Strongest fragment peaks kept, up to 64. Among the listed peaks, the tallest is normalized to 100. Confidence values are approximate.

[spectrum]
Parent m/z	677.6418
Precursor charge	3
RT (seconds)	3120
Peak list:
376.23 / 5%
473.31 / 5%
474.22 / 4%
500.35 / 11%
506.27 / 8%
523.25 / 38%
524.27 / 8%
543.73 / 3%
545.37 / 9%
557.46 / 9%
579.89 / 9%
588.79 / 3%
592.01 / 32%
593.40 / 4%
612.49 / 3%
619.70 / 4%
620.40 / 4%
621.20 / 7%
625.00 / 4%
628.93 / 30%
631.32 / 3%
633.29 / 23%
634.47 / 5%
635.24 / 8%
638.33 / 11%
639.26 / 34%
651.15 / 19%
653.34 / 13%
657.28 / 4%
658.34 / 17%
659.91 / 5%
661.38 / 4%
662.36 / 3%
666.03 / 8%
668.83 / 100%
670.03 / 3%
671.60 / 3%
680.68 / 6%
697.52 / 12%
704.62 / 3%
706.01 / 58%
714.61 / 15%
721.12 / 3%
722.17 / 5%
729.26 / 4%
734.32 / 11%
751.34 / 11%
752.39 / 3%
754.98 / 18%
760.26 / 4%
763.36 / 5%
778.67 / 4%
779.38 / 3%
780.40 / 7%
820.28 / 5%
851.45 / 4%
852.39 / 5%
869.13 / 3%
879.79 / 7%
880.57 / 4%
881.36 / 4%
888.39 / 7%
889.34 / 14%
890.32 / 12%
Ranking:
1. [TMT6plex]-FESSYRNS[Phospho]LDSFGGR (80%)
2. [TMT6plex]-FESS[Phospho]YRNSLDSFGGR (15%)
From protein: DBIRD complex subunit ZNF326 (ZNF326, Q5BKZ1)
Taxon: Homo sapiens
Neutral mass: 2029.904 Da
Marked peaks, assuming the first:
mz,ion
500.35,b6++
506.27,b2+
523.25,y5+
524.27,y5+ iso1
557.46,b7++
592.01,b8-H3PO4++
593.40,b3+
638.33,y6+
697.52,b9++
706.01,b10-H3PO4++
714.61,y13-H3PO4++
751.34,y7+
752.39,y7+ iso1
754.98,b10++
851.45,b13-H3PO4++

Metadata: The sample was sourced from Homo sapiens. Sample details: strain: HEK293T; material: cells; extract: phosphopeptide enrichment (Fe-NTA); fraction: 5. The digestion used trypsin. The spectra come from Orbitrap Fusion Lumos, and fragmentation was by CID. Fragment m/z values are accurate only to about 0.5.